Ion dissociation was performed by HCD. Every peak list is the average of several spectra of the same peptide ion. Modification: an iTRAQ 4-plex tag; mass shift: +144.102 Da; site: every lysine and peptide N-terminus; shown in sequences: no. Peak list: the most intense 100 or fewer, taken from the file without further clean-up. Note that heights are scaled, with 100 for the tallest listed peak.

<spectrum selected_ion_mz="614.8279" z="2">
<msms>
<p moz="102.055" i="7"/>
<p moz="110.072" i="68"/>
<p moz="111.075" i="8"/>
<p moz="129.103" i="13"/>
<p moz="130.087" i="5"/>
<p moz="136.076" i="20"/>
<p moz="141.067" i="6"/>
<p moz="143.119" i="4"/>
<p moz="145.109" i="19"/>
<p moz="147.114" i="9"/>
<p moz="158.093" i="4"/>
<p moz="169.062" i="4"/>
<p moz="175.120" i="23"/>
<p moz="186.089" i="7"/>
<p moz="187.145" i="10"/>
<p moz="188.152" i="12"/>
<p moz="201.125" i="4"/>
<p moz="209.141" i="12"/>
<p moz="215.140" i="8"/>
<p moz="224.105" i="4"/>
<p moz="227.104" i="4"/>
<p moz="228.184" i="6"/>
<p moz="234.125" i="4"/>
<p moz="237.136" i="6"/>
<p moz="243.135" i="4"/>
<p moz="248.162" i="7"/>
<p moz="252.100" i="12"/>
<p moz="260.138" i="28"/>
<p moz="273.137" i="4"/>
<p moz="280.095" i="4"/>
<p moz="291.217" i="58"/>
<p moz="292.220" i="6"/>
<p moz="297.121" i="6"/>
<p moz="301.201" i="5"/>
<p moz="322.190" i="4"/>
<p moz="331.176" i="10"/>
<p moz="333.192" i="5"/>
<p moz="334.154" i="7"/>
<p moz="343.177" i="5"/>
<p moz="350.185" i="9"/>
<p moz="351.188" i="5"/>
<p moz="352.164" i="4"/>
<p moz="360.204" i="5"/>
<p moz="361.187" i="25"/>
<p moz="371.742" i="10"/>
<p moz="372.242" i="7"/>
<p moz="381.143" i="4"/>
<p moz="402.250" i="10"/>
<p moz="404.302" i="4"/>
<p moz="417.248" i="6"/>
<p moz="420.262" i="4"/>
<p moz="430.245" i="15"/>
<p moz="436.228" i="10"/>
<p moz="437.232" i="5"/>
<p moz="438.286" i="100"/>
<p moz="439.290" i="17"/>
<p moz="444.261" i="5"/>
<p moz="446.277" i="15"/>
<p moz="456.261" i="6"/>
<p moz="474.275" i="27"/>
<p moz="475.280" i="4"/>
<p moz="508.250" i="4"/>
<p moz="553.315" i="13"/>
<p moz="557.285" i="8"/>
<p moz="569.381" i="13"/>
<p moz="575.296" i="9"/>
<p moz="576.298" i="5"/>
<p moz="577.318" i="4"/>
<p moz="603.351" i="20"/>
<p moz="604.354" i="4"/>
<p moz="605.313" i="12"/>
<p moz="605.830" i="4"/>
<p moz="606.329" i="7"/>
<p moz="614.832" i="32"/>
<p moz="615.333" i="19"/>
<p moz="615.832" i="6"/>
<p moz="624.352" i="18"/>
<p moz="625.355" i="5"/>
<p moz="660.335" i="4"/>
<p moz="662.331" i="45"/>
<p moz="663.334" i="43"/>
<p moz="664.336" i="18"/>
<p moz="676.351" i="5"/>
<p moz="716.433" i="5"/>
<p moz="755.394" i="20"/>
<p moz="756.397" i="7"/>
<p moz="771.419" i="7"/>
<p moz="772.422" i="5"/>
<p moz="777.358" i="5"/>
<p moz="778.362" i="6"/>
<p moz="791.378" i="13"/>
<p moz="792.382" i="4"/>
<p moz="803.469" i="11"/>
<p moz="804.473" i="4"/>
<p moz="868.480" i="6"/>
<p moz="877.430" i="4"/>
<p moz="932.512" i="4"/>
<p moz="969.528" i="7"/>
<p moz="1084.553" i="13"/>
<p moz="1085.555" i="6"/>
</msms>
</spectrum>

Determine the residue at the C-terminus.
Lysine, written K.

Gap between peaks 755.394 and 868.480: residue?
It works out to 113.086, which fits leucine or isoleucine (L/I) (residue mass 113.084).

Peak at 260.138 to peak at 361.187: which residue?
A residue mass of 101.048, that of threonine (T), matches the observed gap of 101.049.

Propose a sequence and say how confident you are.
- DTLMADFK | 99%

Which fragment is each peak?
438.286	y_2
291.217	y_1
614.832	precursor^2
260.138	b_1
474.275	b_3
361.187	b_2
755.394	y_5
615.333	precursor^2 13C
145.109	intact tag
624.352	y_4
439.290	y_2 13C
446.277	a_3
553.315	y_3
791.378	b_6
605.313	b_4
969.528	y_7
756.397	y_5 13C
615.832	precursor^2 13C2
868.480	y_6
292.220	y_1 13C
456.261	b_3-18
333.192	a_2
625.355	y_4 13C
343.177	b_2-18
676.351	b_5
792.382	b_6 13C
475.280	b_3 13C
605.830	precursor-18^2
577.318	a_4

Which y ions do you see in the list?
y1, y2, y3, y4, y5, y6 and y7.

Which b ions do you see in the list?
b1, b2, b3, b4, b5 and b6.

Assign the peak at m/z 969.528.
What appears at m/z 969.528 is y_7, namely the last 7 residues (TLMADFK), charge 1+.